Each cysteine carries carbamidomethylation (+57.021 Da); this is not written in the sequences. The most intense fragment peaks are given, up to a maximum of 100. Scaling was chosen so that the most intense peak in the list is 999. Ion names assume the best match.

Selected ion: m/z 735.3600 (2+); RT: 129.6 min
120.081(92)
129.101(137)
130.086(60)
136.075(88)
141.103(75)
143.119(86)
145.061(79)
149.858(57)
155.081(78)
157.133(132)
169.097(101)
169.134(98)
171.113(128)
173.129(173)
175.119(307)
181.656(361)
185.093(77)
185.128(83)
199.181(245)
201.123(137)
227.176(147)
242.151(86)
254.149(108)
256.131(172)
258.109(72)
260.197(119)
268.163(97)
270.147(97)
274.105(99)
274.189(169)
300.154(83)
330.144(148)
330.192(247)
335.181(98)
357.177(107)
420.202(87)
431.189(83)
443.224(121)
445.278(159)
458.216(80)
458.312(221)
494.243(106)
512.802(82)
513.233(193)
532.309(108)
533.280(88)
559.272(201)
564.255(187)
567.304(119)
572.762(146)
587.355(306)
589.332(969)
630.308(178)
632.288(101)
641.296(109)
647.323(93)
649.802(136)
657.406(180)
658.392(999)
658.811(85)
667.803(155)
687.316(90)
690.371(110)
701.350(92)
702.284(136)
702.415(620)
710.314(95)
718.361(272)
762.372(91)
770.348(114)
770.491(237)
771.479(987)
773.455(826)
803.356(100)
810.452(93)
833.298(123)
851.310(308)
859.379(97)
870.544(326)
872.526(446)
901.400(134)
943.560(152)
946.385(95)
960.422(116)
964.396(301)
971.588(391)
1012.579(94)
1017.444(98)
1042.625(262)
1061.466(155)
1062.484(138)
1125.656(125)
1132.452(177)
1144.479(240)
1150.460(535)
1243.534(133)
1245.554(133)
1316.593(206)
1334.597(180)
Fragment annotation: [(120.081, "imm(F)"), (175.119, "y1"), (199.181, "a2"), (227.176, "b2"), (494.243, "y4"), (770.348, "y6"), (901.400, "y7"), (1144.479, "y9"), (1243.534, "y10")]
First choice: LLVNEMFETMSR
Certainty: high
Molecular formula: C63H104N16O20S2
Theoretical neutral mass: 1468.7054 Da
Intensity explained: 8%
Backbone bonds with an ion: 6 of 11
Protein's organism: Mycobacterium tuberculosis
Probably mixed in: SGETEDTMIADLAVAIGSGQIK (3+), giving b2 145.061, y2 260.197, b3 274.105, y4 445.278, y5 532.309, y6 589.332, y7 702.415, y8 773.455, b8 851.310, y9 872.526, y10 943.560, b9 964.396, b11 1150.460

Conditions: The sample derives from Mycobacterium tuberculosis H37Rv. The digestion used trypsin. Acquisition was done on Orbitrap Eclipse.